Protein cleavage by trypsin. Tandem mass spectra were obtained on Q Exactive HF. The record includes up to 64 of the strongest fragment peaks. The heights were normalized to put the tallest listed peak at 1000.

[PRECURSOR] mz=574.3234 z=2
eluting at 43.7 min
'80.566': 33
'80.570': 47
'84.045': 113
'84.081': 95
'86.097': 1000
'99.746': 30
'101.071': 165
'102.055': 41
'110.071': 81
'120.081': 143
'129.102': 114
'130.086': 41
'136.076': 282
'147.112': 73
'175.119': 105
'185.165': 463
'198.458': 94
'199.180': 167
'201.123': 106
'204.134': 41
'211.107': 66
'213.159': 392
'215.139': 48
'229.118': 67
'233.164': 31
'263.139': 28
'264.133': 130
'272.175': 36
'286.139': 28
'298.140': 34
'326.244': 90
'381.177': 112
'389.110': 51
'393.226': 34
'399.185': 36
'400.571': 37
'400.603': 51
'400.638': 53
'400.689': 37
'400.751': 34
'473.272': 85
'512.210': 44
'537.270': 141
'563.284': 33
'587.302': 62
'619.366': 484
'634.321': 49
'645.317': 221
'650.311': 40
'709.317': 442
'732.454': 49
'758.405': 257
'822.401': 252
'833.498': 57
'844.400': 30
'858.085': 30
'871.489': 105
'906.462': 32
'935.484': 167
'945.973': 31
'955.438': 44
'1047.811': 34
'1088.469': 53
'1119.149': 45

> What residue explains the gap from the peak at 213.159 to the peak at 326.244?
That is a gap of 113.085, so it matches leucine or isoleucine (L/I) (residue mass 113.084).

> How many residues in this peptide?
11 amino acid residues.

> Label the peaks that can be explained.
[(84.08, "imm. K-17"), (86.10, "imm. L/I"), (129.10, "y1-18"), (130.09, "y1-17"), (147.11, "y1"), (185.17, "a2"), (204.13, "y2"), (213.16, "b2"), (286.14, "internal IGD"), (326.24, "b3"), (473.27, "y5-64"), (537.27, "y5"), (645.32, "y7-64"), (709.32, "y7"), (758.41, "y8-64"), (822.40, "y8"), (871.49, "y9-64"), (935.48, "y9")]

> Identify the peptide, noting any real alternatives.
1. VIIIGDSM[+15.9949]VGK (confident)

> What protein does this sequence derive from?
Rab-related GTP-binding protein (G4VK66), residues 11 to 21.

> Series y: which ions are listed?
y1, y2, y5, y7, y8 and y9.